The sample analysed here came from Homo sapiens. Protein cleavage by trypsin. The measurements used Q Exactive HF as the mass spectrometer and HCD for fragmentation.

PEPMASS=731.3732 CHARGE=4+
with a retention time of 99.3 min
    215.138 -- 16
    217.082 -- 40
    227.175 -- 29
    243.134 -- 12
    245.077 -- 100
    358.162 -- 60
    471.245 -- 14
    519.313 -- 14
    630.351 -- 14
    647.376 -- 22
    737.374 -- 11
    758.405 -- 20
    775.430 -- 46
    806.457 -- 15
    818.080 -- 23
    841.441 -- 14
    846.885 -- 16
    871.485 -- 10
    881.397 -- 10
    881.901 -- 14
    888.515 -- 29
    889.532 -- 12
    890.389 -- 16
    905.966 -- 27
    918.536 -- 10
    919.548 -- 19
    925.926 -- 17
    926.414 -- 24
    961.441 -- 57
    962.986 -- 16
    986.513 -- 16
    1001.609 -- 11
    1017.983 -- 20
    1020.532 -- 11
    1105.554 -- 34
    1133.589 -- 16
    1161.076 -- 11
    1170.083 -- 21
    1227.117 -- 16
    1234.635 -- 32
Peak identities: 519.313 [y5]; 647.376 [y6 +Q]; 775.430 [y7 +Q]; 888.515 [y8 +I]; 1001.609 [y9 +L]; 905.966 [y17^2]; 1105.554 [y21^2]; 1170.083 [y22^2 +E]; 245.077 [b2 +DE]; 358.162 [b3 +L]; 471.245 [b4 +I]; 630.351 [y6-NH3]; 758.405 [y7-NH3]; 871.485 [y8-NH3]; 1161.076 [y22-H2O^2]; 217.082 [a2]; 215.138 [internal-EL-CO]; 227.175 [internal-LI]; 243.134 [internal-EL]
Hits: {"DELILEGNDIELVSNSAALIQQATTVK, carrying a calcium ion in place of two protons (+37.947 Da) at an undetermined site": 0.40}
Neutral mass: 2921.464 Da